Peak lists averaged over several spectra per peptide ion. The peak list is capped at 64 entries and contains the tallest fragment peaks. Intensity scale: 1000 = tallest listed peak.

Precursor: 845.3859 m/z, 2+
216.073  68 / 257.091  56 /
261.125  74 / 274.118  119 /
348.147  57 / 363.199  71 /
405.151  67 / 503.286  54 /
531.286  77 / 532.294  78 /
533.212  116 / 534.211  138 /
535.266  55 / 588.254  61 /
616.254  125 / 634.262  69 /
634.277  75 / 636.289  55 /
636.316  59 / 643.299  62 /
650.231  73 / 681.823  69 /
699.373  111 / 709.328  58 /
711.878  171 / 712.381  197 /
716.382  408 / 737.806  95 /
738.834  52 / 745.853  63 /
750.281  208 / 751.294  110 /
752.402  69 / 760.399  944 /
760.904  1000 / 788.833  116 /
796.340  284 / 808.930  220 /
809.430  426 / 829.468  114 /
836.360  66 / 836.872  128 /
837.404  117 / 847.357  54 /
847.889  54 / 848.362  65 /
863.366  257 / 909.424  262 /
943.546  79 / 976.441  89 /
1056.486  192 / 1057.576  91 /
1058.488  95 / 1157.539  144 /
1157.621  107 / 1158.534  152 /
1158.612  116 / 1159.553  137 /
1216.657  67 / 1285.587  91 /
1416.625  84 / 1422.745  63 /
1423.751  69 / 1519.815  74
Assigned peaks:
- 535.266: y5
- 636.316: y6
- 796.340: y7
- 909.424: y8
- 1056.486: y9
- 1157.539: y10
- 1285.587: y11
- 643.299: y11++
- 1416.625: y12
- 788.833: y13++
- 274.118: b2
- 405.151: b3
- 533.212: b4
- 634.262: b5
- 616.254: b5-H2O
- 836.360: precursor-H2O++
- 836.872: precursor-NH3++
- 1158.534: y10 iso1
- 1159.553: y10 iso2
Possible identities:
1) IC[Carbamidomethyl]MQTFIC[Carbamidomethyl]TTSEAK: firm
Modified residues: carbamidomethylation on C2 and carbamidomethylation on C8; Calculated mass: 1688.7572 Da

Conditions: The sample originates from Zea mays. The method of fragmentation was CID.